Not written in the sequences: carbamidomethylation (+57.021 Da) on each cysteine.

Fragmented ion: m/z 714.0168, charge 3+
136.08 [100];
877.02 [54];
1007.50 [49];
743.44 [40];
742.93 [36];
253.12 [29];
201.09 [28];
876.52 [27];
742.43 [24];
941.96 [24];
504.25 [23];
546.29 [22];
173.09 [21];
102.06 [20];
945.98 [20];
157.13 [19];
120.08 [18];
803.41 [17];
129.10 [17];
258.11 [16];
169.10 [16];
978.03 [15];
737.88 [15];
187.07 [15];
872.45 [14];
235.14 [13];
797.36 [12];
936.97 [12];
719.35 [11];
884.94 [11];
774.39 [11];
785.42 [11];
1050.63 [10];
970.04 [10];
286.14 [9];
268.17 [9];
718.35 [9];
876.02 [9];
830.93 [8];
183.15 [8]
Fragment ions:
- imm. Y, 136.08
- y8, 1007.50
- y8(2+), 504.25
- imm. E, 102.06
- y6, 797.36
Rank 1: GYKDPATGETIPLYQAMER (prob. 60%)
Neutral mass: 2139.029 Da

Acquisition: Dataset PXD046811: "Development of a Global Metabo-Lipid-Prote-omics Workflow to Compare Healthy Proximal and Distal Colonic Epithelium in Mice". The sample derives from Mus musculus. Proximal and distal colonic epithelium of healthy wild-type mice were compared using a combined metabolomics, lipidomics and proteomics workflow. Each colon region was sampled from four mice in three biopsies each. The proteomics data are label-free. Conditions of this sample: genotype: wild type; health: healthy. Proteins were cut into peptides with trypsin. Setup: Q Exactive HF-X, HCD.